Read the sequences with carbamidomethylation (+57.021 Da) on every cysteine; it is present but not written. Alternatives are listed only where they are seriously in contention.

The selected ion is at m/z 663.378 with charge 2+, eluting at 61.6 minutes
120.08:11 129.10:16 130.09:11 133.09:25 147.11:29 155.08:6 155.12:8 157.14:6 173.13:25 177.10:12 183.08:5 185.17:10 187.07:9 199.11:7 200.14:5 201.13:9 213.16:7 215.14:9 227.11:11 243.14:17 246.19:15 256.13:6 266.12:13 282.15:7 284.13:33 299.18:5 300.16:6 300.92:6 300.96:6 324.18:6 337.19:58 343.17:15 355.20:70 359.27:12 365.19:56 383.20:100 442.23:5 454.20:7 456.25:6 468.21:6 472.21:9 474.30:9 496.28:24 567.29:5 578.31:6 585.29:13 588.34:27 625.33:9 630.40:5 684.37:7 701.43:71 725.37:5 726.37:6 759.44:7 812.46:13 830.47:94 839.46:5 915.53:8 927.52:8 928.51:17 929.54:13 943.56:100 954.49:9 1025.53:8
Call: [-18.0106]-EATVLELNDLVK (confidence 75%); or other (confidence 25%)
Precursor neutral mass: 1324.741 Da
Fragment matches: 147.11 y1 +K, 246.19 y2 +V, 359.27 y3 +L, 474.30 y4 +D, 588.34 y5 +N, 701.43 y6 +L, 830.47 y7 +E, 943.56 y8 +L, 183.08 b2 +[-18.0106]-EA, 284.13 b3 +T, 383.20 b4 +V, 496.28 b5 +L, 625.33 b6 +E, 129.10 y1-H2O, 130.09 y1-NH3, 812.46 y7-H2O, 266.12 b3-H2O, 365.19 b4-H2O, 155.08 a2, 256.13 a3, 355.20 a4, 173.13 TV-CO internal, 185.17 VL-CO internal, 201.13 TV internal, 213.16 VL internal, 215.14 LE-CO internal, 243.14 LE internal, 343.17 LND internal, 442.23 NDLV internal, 456.25 LNDL internal, 472.21 ELND internal

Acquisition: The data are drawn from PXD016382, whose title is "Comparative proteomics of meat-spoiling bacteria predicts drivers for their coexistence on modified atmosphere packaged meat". Recorded for this sample: material: bacterial cells; medium: meat simulation medium; time: exponential growth phase. The digestion used trypsin. Instrument: Q Exactive HF-X, HCD.